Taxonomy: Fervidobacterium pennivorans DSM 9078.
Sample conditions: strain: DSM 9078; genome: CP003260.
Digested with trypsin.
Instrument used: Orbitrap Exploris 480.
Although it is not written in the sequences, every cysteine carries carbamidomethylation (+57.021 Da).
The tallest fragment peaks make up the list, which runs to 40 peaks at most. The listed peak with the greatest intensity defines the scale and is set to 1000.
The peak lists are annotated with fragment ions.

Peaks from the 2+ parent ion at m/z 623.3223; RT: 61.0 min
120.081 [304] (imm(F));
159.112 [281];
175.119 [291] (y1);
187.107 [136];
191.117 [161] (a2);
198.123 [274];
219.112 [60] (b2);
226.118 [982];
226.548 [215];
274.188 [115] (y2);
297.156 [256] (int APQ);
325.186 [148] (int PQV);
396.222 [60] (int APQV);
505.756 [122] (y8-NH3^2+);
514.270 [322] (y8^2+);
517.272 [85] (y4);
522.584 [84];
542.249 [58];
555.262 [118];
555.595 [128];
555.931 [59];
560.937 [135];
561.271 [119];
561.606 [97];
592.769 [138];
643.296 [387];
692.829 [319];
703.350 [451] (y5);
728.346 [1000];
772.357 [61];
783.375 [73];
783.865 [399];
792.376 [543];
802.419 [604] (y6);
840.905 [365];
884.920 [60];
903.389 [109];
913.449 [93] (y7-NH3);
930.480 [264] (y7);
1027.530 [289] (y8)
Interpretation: FAPQVWNEVR
Match confidence: confident
Alternatives: -
Mods: none
Explained intensity: 37%
Precursor neutral mass: 1244.630 Da